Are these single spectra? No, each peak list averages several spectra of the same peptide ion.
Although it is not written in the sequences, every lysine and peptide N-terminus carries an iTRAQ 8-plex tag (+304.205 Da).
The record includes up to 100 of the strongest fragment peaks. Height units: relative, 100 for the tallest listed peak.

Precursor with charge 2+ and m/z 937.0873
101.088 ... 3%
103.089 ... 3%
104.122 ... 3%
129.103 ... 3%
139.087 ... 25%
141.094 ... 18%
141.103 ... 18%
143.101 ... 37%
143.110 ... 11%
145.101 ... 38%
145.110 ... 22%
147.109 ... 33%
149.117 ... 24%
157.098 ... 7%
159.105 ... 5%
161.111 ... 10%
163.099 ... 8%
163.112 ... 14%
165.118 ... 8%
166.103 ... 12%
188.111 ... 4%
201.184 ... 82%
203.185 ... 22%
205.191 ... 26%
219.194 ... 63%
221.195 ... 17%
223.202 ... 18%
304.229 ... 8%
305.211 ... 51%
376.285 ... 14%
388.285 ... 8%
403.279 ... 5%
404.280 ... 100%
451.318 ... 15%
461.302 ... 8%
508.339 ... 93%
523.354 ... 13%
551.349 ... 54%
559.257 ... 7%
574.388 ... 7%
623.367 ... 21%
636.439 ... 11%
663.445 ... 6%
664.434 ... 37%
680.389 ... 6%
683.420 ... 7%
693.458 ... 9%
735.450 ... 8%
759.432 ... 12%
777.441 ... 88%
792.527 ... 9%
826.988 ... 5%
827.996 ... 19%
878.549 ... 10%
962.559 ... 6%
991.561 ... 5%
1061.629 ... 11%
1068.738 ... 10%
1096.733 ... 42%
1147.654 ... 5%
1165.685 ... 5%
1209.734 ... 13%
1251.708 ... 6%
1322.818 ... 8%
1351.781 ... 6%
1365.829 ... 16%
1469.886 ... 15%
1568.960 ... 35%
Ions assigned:
451.318	y(1)+ +K
508.339	y(2)+ +G
623.367	y(3)+ +N(+0.98)
680.389	y(4)+ +G
777.441	y(5)+ +P
1209.734	y(6)+ +K
1322.818	y(7)+ +I
1469.886	y(8)+ +F
735.450	y(8)++
404.280	b(1)+ +V
551.349	b(2)+ +F
664.434	b(3)+ +I
1096.733	b(4)+ +K
1365.829	b(7)+ +PGN(+0.98)
683.420	b(7)++
376.285	a(1)+
523.354	a(2)+
636.439	a(3)+
1068.738	a(4)+
693.458	internal FIK
305.211	whole tag
Candidates, best first:
#1 VFIKPGN(+0.98)GK [secure, 99%]
Mods: deamidation on N7; Formula: C66[13C]21H145N20[15N]3O21; Matched intensity: 47%; From protein: Small ribosomal subunit protein uS9 (rpsI, P0A7X3); Location: 19-27; Stretches of unproven order: none

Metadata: The sample was taken from Escherichia coli. Fragmentation = HCD.